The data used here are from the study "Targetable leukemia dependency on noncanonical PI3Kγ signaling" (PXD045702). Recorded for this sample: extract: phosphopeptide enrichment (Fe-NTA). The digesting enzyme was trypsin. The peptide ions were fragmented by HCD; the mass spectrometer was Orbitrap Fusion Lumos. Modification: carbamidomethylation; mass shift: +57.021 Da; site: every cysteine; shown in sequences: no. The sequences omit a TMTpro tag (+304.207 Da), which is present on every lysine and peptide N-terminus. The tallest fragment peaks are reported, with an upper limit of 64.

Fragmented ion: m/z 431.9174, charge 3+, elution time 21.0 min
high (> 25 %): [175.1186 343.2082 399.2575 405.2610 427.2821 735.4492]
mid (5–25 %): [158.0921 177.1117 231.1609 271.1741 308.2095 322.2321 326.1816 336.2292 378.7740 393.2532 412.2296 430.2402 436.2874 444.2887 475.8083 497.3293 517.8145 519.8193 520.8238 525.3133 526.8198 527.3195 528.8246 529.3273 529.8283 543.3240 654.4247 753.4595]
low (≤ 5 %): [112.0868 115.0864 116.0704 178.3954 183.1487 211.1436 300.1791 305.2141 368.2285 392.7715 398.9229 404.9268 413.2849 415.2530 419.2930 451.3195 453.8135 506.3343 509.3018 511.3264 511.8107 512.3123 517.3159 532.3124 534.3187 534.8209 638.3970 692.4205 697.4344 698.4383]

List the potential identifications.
{"RPLIS[+79.9663]PAR": "99%"}

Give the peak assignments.
112.0868 imm R-NH3, 158.0921 y1-NH3, 175.1186 y1, 183.1487 internal-PL-CO, 211.1436 internal-PL, 231.1609 b1++, 271.1741 b2-NH3++, 305.2141 tag ion, 326.1816 y3-NH3, 336.2292 b3++, 343.2082 y3, 368.2285 y7-H3PO4++, 392.7715 b4++, 399.2575 precursor-H3PO4+++, 412.2296 y4-H3PO4, 427.2821 b5-H3PO4++, 475.8083 b6-H3PO4++, 511.3264 b7-H3PO4++, 525.3133 y5-H3PO4, 638.3970 y6-H3PO4, 654.4247 b3-NH3, 735.4492 y7-H3PO4

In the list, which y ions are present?
y1 and y3.

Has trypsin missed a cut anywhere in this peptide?
Zero.

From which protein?
Transmembrane protein 201 (TMEM201, Q5SNT2), residues 525 to 532.